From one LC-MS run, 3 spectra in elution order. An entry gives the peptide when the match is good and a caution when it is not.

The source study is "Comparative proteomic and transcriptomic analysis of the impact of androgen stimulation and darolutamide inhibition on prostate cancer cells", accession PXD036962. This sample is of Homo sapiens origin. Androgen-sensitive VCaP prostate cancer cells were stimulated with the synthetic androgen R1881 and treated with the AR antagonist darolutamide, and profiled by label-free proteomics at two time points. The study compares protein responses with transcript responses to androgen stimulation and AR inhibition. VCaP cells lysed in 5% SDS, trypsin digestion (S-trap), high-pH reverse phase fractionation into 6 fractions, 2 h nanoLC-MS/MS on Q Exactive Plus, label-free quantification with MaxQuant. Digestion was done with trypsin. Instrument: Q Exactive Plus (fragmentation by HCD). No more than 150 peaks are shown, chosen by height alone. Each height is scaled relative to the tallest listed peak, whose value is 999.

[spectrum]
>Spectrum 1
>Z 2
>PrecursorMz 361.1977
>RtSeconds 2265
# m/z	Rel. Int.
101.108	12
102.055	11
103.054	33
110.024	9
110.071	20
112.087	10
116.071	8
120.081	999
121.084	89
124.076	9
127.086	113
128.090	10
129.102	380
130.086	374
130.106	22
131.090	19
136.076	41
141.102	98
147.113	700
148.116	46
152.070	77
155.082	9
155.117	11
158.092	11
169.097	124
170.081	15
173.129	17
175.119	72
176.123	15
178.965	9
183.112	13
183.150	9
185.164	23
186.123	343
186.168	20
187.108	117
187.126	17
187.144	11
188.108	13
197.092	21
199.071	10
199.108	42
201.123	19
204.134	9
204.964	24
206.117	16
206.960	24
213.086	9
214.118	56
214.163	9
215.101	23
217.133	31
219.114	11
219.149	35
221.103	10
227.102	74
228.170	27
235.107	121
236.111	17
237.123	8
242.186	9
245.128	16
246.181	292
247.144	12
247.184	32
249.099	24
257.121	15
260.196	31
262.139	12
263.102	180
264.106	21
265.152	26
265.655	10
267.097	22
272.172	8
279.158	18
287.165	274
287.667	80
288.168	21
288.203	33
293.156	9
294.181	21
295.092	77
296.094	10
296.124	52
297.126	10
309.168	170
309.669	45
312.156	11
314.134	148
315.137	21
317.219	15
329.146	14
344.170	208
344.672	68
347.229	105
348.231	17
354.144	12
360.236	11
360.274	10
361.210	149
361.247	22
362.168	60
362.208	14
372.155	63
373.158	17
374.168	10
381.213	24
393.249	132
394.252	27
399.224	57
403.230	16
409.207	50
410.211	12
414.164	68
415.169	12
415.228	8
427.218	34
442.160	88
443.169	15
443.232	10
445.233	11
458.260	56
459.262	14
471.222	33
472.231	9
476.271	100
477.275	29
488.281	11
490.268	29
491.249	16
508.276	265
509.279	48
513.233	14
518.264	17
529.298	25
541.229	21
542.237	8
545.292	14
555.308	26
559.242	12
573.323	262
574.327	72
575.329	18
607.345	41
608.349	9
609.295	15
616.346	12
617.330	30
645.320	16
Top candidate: no confident match

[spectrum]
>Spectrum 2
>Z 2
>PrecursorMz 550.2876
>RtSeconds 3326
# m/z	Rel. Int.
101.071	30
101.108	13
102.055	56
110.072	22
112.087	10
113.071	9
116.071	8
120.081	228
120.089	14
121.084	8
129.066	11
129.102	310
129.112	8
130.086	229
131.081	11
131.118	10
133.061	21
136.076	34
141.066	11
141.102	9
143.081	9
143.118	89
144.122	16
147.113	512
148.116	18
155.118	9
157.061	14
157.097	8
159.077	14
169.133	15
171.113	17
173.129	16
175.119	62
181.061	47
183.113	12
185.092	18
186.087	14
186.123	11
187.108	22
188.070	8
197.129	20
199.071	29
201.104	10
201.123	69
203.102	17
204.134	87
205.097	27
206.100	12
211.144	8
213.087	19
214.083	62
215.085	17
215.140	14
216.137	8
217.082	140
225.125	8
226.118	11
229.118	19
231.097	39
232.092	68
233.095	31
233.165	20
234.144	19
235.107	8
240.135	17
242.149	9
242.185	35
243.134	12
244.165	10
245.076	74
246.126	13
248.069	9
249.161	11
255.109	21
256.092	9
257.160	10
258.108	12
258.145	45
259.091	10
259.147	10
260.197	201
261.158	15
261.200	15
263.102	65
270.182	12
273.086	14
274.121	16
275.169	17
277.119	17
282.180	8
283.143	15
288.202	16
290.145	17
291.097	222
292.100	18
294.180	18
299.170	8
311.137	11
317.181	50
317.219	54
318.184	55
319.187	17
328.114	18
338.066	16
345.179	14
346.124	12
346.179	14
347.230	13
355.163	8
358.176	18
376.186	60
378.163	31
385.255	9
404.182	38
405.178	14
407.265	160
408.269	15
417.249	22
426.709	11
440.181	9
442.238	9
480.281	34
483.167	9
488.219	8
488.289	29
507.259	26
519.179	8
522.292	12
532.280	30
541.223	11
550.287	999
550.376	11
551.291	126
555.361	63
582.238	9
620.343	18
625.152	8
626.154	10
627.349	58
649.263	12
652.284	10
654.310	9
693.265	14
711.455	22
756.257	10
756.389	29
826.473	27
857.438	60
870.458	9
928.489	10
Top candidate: IETAYDFIK
Conf.: 0.75
Alternative assignments: none of these (0.25)
Fragment annotation: 147.113 is y1; 260.197 is y2; 407.265 is y3; 522.292 is y4; 756.389 is y6; 857.438 is y7; 243.134 is b2; 129.102 is y1-H2O; 130.086 is y1-NH3; 242.185 is y2-H2O; 225.125 is b2-H2O; 215.140 is a2; 550.287 is prec^2+; 376.186 is internal DFI; 101.108 is imm K; 102.055 is imm E; 120.081 is imm F; 136.076 is imm Y; 121.084 is imm F iso1; 148.116 is y1 iso1; 261.200 is y2 iso1; 408.269 is y3 iso1
Looks chimeric with: DETEFYLGK (2+), giving 204.134 is y2; 245.076 is b2; 317.219 is y3; 346.124 is b3; 480.281 is y4; 627.349 is y5

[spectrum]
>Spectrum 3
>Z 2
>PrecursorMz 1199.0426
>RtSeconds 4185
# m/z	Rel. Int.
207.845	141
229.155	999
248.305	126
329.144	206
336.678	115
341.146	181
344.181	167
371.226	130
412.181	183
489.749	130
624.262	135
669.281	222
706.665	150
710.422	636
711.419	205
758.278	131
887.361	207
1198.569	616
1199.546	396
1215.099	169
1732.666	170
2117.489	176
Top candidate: (pyro)-QASAAQEAQEDGLPDTSSAAAADPL
Conf.: 0.60
Alternative assignments: none of these (0.40)
Fragment annotation: 229.155 is y2; 344.181 is y3; 341.146 is b4; 412.181 is b5; 669.281 is b7; 329.144 is internal AQE